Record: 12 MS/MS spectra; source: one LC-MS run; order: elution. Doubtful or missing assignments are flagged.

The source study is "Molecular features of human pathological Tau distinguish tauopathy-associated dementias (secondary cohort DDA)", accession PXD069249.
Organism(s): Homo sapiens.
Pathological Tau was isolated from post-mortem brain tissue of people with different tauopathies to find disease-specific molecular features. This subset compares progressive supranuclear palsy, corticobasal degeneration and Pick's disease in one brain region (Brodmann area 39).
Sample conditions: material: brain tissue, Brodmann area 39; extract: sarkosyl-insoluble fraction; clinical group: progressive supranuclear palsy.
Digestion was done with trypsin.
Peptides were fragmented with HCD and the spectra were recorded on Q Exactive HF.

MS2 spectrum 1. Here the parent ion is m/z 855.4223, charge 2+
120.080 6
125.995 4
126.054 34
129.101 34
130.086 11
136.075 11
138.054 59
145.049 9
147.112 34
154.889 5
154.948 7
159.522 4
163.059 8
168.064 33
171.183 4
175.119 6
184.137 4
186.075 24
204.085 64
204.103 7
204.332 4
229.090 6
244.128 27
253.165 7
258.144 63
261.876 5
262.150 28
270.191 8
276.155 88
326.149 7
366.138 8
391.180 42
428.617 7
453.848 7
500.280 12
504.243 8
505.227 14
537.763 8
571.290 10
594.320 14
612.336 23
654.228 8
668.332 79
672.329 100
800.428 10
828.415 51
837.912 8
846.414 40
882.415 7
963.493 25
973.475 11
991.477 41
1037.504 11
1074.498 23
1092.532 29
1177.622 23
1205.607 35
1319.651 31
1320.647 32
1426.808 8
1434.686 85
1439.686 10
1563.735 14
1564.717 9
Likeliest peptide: LRTEGDGVYTLNN(deam)EK
Confidence in the match: 0.99
Alternatives: none found
Fragment ions: 129.10 is y1-H2O, 130.09 is y1-NH3, 136.08 is Imm-Y, 147.11 is y1, 253.17 is b2-NH3, 258.14 is y2-H2O, 270.19 is b2, 276.16 is y2, 391.18 is y3, 500.28 is b4, 505.23 is y4, 537.76 is b10-H2O^2+, 672.33 is b6, 828.42 is b8, 846.41 is precursor-H2O^2+, 882.42 is y7, 973.48 is b9-H2O, 991.48 is b9, 1092.53 is b10, 1177.62 is a11, 1205.61 is b11, 1319.65 is b12, 1320.65 is b12 iso1, 1434.69 is b13, 1563.74 is b14

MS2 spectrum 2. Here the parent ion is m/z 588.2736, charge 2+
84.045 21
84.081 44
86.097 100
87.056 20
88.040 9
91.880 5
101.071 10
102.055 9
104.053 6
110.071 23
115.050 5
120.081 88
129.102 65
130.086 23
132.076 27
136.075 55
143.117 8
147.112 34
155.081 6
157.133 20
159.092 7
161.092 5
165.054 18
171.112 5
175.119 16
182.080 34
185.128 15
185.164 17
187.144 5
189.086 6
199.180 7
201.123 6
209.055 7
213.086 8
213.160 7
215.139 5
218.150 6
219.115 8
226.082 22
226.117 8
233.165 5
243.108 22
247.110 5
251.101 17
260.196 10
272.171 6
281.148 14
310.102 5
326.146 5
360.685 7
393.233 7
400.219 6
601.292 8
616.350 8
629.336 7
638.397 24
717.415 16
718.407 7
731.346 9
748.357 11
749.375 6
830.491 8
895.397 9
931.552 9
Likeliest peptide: DKGVNSFM(ox)VY
Confidence in the match: 0.80
Alternatives: none found
Fragment ions: 84.08 is Imm-K-NH3, 87.06 is Imm-N, 88.04 is a1, 104.05 is Imm-M, 120.08 is Imm-F, 136.08 is Imm-Y, 182.08 is y1, 226.12 is b2-H2O, 281.15 is y2, 400.22 is b4, 601.29 is b6, 748.36 is b7, 895.40 is b8

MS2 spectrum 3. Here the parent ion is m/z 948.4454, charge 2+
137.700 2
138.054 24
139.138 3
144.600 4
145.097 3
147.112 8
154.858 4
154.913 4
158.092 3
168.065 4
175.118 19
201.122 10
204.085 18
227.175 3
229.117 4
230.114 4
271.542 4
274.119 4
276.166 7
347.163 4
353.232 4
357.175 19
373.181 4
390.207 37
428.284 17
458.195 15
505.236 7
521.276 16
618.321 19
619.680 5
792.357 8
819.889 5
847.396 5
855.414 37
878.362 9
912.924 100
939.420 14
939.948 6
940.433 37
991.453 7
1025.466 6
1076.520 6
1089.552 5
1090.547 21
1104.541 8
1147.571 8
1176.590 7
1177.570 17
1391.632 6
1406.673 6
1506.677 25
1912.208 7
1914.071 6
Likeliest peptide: ADRDQYELLC(pam)LDNTR
Confidence in the match: 0.90
Alternatives: none found
Fragment ions: 158.09 is y1-NH3, 175.12 is y1, 201.12 is int LD-CO, 227.18 is int LL, 229.12 is int LD, 276.17 is y2, 373.18 is y3-NH3, 390.21 is y3, 458.20 is b4, 505.24 is y4, 618.32 is y5, 792.36 is y6, 855.41 is y13^2+, 878.36 is b7, 912.92 is y14^2+, 939.95 is precursor-NH3^2+, 991.45 is b8, 1104.54 is b9, 1147.57 is y9, 1506.68 is b12

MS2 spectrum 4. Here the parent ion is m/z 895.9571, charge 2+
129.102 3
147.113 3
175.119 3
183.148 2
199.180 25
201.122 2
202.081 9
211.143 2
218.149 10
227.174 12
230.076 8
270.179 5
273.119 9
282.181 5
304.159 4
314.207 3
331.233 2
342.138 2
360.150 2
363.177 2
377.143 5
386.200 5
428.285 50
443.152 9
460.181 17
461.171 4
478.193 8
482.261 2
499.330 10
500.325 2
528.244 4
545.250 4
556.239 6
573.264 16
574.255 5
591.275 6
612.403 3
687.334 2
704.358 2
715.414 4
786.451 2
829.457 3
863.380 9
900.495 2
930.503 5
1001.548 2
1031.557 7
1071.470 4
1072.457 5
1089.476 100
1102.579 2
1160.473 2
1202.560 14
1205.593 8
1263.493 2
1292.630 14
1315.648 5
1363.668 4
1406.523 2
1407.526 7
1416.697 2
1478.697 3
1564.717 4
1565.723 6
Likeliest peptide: IISNASC(pam)TTNCLAPLAK
Confidence in the match: 0.75
Alternatives: none found
Fragment ions: 129.10 is y1-H2O, 147.11 is y1, 199.18 is a2, 201.12 is y2-NH3, 218.15 is y2, 227.17 is b2, 273.12 is int SNA, 282.18 is int LAP, 314.21 is b3, 331.23 is y3, 360.15 is int SNAS, 386.20 is int ISNA, 428.29 is y4, 482.26 is b5-NH3, 612.40 is y6, 715.41 is y7, 829.46 is y8, 930.50 is y9, 1031.56 is y10, 1205.59 is y11, 1292.63 is y12, 1363.67 is y13

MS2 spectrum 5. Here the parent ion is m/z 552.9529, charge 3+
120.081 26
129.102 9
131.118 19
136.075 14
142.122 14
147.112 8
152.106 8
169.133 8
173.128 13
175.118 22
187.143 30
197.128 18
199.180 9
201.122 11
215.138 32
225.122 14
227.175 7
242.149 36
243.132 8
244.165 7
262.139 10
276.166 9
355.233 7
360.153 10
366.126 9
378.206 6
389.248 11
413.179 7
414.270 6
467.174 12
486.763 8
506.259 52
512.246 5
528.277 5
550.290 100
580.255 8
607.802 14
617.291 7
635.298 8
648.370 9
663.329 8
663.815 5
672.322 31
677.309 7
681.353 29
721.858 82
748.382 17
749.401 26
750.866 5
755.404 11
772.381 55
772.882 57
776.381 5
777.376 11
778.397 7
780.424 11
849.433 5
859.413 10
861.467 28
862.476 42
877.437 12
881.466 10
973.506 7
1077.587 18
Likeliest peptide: LTVEDPVTVEYITR plus a sodium ion in place of a proton (+21.982 Da), site not determined
Confidence in the match: 0.90
Alternatives: none found
Fragment ions: 136.08 is Imm-Y, 175.12 is y1, 187.14 is a2, 197.13 is b2-H2O, 215.14 is b2, 276.17 is y2, 366.13 is int VED(na), 389.25 is y3, 467.17 is int TVED(na), 580.26 is b5, 607.80 is y10^2+, 663.82 is y11-NH3^2+, 672.32 is y11^2+, 677.31 is b6, 681.35 is y5, 721.86 is y12^2+, 748.38 is a7, 772.38 is y13^2+, 772.88 is y13^2+ iso1, 776.38 is b7, 780.42 is y6, 859.41 is b8-H2O, 881.47 is y7, 1077.59 is y9

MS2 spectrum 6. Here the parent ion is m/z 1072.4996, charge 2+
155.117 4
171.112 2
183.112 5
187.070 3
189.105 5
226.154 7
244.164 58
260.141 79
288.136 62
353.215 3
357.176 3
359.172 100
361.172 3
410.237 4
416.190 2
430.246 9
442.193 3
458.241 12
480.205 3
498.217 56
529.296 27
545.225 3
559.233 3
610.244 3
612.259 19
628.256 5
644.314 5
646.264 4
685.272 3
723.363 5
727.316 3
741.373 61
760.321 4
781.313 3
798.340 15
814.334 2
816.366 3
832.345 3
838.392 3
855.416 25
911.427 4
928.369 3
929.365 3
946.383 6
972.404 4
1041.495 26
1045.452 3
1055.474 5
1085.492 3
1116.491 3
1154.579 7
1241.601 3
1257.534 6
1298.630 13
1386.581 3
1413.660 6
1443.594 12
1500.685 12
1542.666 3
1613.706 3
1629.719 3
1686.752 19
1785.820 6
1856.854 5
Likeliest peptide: C(pam)IAVGESDGSIWNPDGIDPK
Confidence in the match: 0.70
Alternatives: none found
Fragment ions: 171.11 is int AV, 187.07 is int GE, 226.15 is y2-H2O, 244.16 is y2, 260.14 is a2, 288.14 is b2, 357.18 is int AVGE, 359.17 is b3, 430.25 is a4, 458.24 is b4, 498.22 is int PDGID, 529.30 is y5, 723.36 is y7-H2O, 741.37 is y7, 838.39 is y8-NH3, 855.42 is y8, 972.40 is b10-H2O, 1041.50 is y9, 1085.49 is b11-H2O, 1154.58 is y10, 1241.60 is y11, 1298.63 is y12, 1386.58 is b13-NH3, 1413.66 is y13, 1629.72 is y15, 1686.75 is y16, 1856.85 is y18

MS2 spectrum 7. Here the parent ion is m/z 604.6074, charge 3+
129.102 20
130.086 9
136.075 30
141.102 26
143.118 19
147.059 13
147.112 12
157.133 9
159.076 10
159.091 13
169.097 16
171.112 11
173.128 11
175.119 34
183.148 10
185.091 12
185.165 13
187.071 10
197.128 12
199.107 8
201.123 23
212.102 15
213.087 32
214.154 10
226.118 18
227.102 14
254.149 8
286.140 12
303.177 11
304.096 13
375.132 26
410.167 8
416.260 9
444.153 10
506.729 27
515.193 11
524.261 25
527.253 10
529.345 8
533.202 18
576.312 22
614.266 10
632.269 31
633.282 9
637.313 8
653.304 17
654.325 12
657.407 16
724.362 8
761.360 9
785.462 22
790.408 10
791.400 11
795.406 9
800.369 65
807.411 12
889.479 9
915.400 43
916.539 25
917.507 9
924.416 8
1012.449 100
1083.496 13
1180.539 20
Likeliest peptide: C(pam)EASAVPAPDFEWYR
Confidence in the match: 0.75
Alternatives: none found
Fragment ions: 136.08 is Imm-Y, 141.10 is int PA-CO, 143.12 is int AV-CO, 147.06 is a1, 159.08 is int AS, 159.09 is Imm-W, 169.10 is int PA, 171.11 is int AV, 175.12 is y1, 185.09 is int PD-CO, 197.13 is int VP, 213.09 is int PD, 304.10 is b2, 375.13 is b3, 444.15 is b4-H2O, 506.73 is y7^2+, 515.19 is b5-H2O, 524.26 is y3, 533.20 is b5, 614.27 is b6-H2O, 632.27 is b6, 653.30 is y4, 915.40 is y6, 1012.45 is b10, 1083.50 is y8, 1180.54 is y9

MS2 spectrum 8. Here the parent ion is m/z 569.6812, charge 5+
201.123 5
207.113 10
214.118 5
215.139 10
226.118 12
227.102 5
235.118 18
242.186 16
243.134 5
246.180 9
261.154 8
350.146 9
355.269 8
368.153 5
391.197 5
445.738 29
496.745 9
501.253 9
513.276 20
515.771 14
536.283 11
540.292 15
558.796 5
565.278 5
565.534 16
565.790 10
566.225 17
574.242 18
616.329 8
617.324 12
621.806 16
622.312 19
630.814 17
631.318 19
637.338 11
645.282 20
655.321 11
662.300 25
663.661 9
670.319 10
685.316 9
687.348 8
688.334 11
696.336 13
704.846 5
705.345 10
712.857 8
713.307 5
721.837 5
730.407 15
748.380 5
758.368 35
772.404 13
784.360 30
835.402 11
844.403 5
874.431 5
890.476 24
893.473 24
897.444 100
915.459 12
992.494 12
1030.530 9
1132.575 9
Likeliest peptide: LATDKNDPHLCDFIETHYLNEQVK isolated at M+1
Confidence in the match: 0.90
Alternatives: none found
Fragment ions: 246.18 is y2, 350.15 is int DPH, 368.15 is int ETH, 391.20 is int YLN, 496.75 is b9^2+, 515.77 is y8^2+, 617.32 is y5, 621.81 is y10-H2O^2+, 622.31 is y10-H2O^2+ iso1, 630.81 is y10^2+, 631.32 is y10^2+ iso1, 662.30 is b12^2+, 663.66 is y16^3+, 687.35 is y11^2+, 713.31 is int PHLCDF, 730.41 is y6, 758.37 is b7, 893.47 is y7, 992.49 is b9, 1030.53 is y8

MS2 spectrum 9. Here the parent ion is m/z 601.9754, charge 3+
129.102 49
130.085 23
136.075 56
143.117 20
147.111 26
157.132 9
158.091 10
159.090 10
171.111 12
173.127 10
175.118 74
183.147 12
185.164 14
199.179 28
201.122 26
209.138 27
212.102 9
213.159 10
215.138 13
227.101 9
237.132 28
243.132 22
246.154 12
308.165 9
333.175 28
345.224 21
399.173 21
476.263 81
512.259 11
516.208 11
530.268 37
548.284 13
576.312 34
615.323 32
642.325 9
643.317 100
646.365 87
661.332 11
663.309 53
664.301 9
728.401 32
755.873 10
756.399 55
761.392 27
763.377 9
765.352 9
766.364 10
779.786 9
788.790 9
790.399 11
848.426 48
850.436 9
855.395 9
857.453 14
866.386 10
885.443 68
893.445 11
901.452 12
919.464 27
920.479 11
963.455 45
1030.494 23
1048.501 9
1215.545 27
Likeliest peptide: RFD(-h2o)EILEASDGIMVAR
Confidence in the match: 0.75
Alternatives: RFDE(-h2o)ILEASDGIMVAR - 0.10
Fragment ions (first sequence): 143.12 is int GI-CO, 158.09 is y1-NH3, 171.11 is int GI, 175.12 is y1, 215.14 is int EI-CO, 243.13 is int EI, 246.15 is y2, 345.22 is y3, 476.26 is y4, 615.32 is a5, 643.32 is b5, 646.37 is y6, 728.40 is a6, 756.40 is b6, 761.39 is y7, 848.43 is y8, 857.45 is a7, 885.44 is b7, 901.45 is y9-H2O, 919.46 is y9, 1030.49 is y10-H2O, 1048.50 is y10

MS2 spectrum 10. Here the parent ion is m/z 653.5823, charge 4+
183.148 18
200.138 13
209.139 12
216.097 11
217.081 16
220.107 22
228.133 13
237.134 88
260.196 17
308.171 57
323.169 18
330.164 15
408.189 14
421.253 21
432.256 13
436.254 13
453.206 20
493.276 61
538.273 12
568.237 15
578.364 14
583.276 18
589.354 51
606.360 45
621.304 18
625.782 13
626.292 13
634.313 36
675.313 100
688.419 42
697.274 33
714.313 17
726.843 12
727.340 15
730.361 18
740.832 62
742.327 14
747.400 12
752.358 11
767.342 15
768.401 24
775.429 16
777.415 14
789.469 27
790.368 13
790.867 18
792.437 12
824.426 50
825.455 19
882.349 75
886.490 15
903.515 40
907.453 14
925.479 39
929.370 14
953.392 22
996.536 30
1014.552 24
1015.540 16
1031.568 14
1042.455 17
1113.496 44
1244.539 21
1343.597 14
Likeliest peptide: VHAIQCDVRDPDMVQNTVSELIK isolated at M+1
Confidence in the match: 0.99
Alternatives: none found
Fragment ions: 209.14 is a2, 237.13 is b2, 260.20 is y2, 308.17 is b3, 330.16 is int SEL, 421.25 is b4, 589.35 is y5, 634.31 is b6-H2O, 675.31 is b12^2+, 688.42 is y6, 740.83 is b13^2+, 767.34 is b7, 789.47 is y7, 790.37 is b14^2+, 790.87 is b14^2+ iso1, 886.49 is y8-NH3, 903.52 is y8, 1031.57 is y9

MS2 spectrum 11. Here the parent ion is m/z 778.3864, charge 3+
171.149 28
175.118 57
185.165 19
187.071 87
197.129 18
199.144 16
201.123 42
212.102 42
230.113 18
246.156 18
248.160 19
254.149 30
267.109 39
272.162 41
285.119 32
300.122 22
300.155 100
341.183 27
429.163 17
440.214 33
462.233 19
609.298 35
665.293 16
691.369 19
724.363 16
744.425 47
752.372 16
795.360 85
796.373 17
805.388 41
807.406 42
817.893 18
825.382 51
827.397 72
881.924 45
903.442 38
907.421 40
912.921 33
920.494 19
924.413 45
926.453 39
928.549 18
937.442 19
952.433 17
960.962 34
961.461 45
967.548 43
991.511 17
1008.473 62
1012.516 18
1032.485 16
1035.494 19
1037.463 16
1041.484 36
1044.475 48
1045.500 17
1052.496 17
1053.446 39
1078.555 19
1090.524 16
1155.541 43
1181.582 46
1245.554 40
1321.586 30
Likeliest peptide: DALLSALSIQNYHLEC(pam)NETK
Confidence in the match: 0.70
Alternatives: none found
Fragment ions: 187.07 is b2, 248.16 is y2, 272.16 is a3, 300.16 is b3, 665.29 is y5, 825.38 is y13^2+, 881.92 is y14^2+, 907.42 is y7, 960.96 is y16^2+, 961.46 is y16^2+ iso1, 1044.48 is y8, 1321.59 is y10

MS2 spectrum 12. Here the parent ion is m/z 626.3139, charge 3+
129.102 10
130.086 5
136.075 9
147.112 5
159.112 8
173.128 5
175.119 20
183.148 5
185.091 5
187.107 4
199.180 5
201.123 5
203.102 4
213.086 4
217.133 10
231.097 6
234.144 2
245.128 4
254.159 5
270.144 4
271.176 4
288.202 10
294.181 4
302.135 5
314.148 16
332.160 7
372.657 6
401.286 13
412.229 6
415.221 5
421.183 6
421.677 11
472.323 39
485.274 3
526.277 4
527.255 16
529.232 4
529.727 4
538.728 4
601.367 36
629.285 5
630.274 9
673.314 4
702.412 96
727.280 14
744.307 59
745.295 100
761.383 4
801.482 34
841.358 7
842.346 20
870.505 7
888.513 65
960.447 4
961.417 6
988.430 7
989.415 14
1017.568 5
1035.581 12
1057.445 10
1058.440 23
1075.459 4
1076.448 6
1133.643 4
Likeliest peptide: RPSAN(deam)CDPFSVTEALIR
Confidence in the match: 0.80
Alternatives: RPSANCDPFSVTEALIR isolated at M+1 - 0.10
Fragment ions (first sequence): 159.11 is int SV-CO, 173.13 is int VT-CO, 175.12 is y1, 185.09 is int PS, 187.11 is int SV, 201.12 is int VT, 203.10 is int TE-CO, 213.09 is int DP, 217.13 is int PF-CO, 231.10 is int TE, 245.13 is int PF, 254.16 is b2, 271.18 is y2-NH3, 288.20 is y2, 302.14 is int TEA, 314.15 is int PFS-H2O, 332.16 is int PFS, 401.29 is y3, 412.23 is b4, 415.22 is int TEAL, 421.68 is b8^2+, 472.32 is y4, 527.26 is b5, 538.73 is b10^2+, 601.37 is y5, 702.41 is y6, 727.28 is b7-H2O, 745.30 is b7, 801.48 is y7, 842.35 is b8, 870.51 is y8-H2O, 888.51 is y8, 961.42 is a9, 989.42 is b9, 1017.57 is y9-H2O, 1035.58 is y9, 1058.44 is b10-H2O, 1076.45 is b10